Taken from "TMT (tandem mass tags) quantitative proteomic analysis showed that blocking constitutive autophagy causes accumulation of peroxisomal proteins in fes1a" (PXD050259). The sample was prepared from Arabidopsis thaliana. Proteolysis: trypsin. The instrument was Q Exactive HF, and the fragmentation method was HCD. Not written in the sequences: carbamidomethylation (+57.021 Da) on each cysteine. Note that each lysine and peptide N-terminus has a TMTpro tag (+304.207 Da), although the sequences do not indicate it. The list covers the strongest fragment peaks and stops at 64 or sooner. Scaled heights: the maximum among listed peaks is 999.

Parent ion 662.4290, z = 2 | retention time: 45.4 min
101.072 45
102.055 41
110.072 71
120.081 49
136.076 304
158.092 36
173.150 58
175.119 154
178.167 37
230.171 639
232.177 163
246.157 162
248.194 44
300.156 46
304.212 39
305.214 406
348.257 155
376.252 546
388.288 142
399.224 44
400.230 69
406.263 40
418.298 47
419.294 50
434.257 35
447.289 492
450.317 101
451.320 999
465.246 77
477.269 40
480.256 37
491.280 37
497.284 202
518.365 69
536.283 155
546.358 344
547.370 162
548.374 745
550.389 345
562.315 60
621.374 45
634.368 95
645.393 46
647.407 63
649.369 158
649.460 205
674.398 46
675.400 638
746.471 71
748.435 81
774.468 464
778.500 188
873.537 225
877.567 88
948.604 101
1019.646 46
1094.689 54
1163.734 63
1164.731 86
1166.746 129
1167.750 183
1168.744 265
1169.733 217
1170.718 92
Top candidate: AAVEVVK
Conf.: 99%
Next best: none
Molecular formula: C48[13C]14H108N10[15N]4O16; Calculated monoisotopic mass: 1322.8419 Da; Mass error: +1.2 ppm; Matched intensity: 51%; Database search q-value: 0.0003; Source protein: Protein DSS1 HOMOLOG ON CHROMOSOME V (DSS1(V), Q9FL96); Residues: 7-13; Protein's organism: Arabidopsis thaliana; Precursor neutral mass: 1322.843 Da; Residues whose order the peaks leave open: none
Peak identities:
101.072 45 ?
102.055 41 immonium E
110.072 71 ?
120.081 49 ?
136.076 304 ?
158.092 36 ?
173.150 58 ?
175.119 154 ?
178.167 37 ?
230.171 639 ?
232.177 163 ?
246.157 162 ?
248.194 44 ?
300.156 46 int. AVE
304.212 39 ?
305.214 406 whole tag
348.257 155 a1
376.252 546 b1
388.288 142 ?
399.224 44 int. AVEV
400.230 69 ?
406.263 40 ?
418.298 47 ?
419.294 50 a2
434.257 35 ?
447.289 492 b2
450.317 101 ?
451.320 999 y1
465.246 77 ?
477.269 40 ?
480.256 37 ?
491.280 37 ?
497.284 202 ?
518.365 69 a3
536.283 155 ?
546.358 344 b3
547.370 162 ?
548.374 745 ?
550.389 345 y2
562.315 60 ?
621.374 45 ?
634.368 95 ?
645.393 46 ?
647.407 63 a4
649.369 158 ?
649.460 205 y3
674.398 46 ?
675.400 638 b4
746.471 71 a5
748.435 81 ?
774.468 464 b5
778.500 188 y4
873.537 225 b6
877.567 88 y5
948.604 101 y6
1019.646 46 ?
1094.689 54 ?
1163.734 63 ?
1164.731 86 ?
1166.746 129 ?
1167.750 183 ?
1168.744 265 ?
1169.733 217 ?
1170.718 92 ?